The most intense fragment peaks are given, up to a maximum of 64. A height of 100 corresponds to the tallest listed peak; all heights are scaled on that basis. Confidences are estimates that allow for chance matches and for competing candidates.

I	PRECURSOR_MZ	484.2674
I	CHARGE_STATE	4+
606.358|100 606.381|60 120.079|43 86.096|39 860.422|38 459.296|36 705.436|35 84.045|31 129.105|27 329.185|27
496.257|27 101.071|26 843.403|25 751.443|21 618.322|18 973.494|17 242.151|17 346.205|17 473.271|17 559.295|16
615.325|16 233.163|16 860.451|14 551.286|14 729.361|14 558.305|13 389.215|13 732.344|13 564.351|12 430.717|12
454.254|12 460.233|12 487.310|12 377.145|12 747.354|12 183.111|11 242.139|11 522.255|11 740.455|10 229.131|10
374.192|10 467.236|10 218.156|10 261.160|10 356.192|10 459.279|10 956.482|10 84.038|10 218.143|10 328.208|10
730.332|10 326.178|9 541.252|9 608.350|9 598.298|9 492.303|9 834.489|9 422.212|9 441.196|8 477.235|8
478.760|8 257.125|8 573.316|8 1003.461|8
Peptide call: IKNDFQNLQQVFLQAK (confidence 99%)
Chemical formula: C88H140N24O25 | Theoretical neutral mass: 1933.0421 Da | Mass error: -0.9 ppm | Cleavages seen: 8 of 15 | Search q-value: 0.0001 | Protein match: Collectin-12 (COLEC12, Q5KU26) | Residues: 237-252 | Organism: Homo sapiens | Measured neutral mass: 1933.040 Da | Order not shown by the fragments: I1-F5, Q6-N7, Q14-K16
Peak annotations: imm. Q-NH3 84.045, imm. L/I 86.096, imm. Q 101.071, imm. F 120.079, internal FL-CO 233.163, internal LQ 242.151, internal QQ 257.125, internal FL 261.160, y3-NH3 329.185, y3 346.205, internal QNL 356.192, internal NDF 377.145, internal FLQ 389.215, b7++ 430.717, y4 459.296, b9++ 551.286, y5 606.358, b10++ 615.325, b5 618.322, y6 705.436, b6-NH3 729.361, b7-NH3 843.403, b7 860.422, b8-NH3 956.482, b8 973.494

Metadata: Species of origin: Homo sapiens. Cleaved with trypsin. The mass spectrometer used for acquisition was TripleTOF 5600.